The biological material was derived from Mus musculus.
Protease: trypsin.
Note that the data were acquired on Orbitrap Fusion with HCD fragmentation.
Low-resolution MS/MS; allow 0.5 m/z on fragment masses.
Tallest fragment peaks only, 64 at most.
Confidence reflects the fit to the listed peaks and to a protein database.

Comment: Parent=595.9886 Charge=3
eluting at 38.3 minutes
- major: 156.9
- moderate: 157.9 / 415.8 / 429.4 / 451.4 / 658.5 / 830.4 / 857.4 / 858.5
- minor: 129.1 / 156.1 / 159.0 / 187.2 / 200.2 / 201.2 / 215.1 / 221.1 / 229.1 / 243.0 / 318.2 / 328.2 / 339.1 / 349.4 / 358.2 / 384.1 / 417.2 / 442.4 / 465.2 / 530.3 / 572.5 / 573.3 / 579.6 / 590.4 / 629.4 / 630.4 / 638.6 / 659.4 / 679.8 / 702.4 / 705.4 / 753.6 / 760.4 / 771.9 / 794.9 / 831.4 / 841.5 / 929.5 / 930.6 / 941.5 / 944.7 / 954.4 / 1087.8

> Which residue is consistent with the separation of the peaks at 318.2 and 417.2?
Peak-to-peak difference 99.0; matches valine (V), residue mass 99.1.

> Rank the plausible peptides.
RVKDSEDVPMVLVGNK
Reliability: firm, 99%

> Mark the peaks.
318.2  y3+
415.8  b7++
417.2  y4+
429.4  y8++
451.4  b12-H2O+++
465.2  b8++
530.3  y5+
629.4  y6+
760.4  y7+
830.4  b7+
831.4  b7+ isotope
857.4  y8+
858.5  y8+ isotope
929.5  b8+
930.6  b8+ isotope

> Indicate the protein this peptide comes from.
GTPase KRas (Kras, P32883), residues 102 to 117.